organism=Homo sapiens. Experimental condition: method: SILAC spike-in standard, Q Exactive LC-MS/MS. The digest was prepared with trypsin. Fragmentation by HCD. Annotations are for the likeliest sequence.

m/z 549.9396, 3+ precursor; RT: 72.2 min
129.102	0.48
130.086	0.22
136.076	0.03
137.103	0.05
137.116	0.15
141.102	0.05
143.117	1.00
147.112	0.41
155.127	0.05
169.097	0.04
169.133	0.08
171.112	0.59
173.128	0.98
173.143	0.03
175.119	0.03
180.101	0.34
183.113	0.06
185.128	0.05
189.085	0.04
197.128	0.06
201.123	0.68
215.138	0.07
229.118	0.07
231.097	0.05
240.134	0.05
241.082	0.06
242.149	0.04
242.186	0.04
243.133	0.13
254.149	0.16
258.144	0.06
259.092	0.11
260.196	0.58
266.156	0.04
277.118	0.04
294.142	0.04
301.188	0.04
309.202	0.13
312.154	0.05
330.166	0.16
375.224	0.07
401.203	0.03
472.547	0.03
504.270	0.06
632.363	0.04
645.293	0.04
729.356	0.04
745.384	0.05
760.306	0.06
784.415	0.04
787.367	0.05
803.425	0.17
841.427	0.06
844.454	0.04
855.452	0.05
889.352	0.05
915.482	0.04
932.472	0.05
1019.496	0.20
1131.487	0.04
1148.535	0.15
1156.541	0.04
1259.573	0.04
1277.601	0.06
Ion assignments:
143.117  a(2)
173.128  int. SL-CO
201.123  int. SL
171.112  b(2)
260.196  y(2)
129.102  y(1)-H2O
147.112  y(1)
130.086  y(1)-NH3
1019.496  y(9)
803.425  y(7)
330.166  int. SLE
1148.535  y(10)
243.133  int. LE
259.092  int. EE
375.224  y(3)
229.118  int. DL
215.138  int. LE-CO
1277.601  y(11)
183.113  int. SL-H2O
504.270  y(4)
241.082  int. EE-H2O
258.144  b(3)
932.472  y(8)
312.154  int. SLE-H2O
231.097  int. EE-CO
240.134  b(3)-H2O
242.186  y(2)-H2O
1259.573  y(11)-H2O
632.363  y(5)
401.203  int. ASLE
Likeliest peptide: VASLEESEGNKQ(deam)DLK (prob. 0.98)
Modified residues: deamidation on Q12
Intensity explained: 76%
Cleavages seen: 12 of 14
Source protein: Cytoskeleton-associated protein 4 (CKAP4, Q07065)
Taxon: Homo sapiens